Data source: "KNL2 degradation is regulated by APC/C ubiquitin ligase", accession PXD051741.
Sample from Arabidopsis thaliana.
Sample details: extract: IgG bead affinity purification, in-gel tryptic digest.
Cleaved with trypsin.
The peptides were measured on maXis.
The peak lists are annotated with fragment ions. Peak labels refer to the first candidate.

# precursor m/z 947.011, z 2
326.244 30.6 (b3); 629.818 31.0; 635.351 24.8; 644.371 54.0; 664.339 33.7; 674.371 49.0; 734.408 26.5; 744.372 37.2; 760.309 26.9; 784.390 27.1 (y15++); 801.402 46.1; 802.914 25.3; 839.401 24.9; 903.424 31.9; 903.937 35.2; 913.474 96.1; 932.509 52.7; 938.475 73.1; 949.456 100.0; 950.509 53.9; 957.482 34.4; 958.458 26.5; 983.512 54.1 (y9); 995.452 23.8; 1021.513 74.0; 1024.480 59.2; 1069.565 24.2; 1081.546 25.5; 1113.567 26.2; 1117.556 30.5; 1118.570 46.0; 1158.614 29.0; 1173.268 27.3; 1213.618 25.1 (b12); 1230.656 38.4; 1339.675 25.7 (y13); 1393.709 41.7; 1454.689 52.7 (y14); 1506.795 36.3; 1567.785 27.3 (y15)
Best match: VLLLDGADISDTGLSYLK [0.90]
Theoretical neutral mass: 1892.0143 Da
Intensity explained: 15%
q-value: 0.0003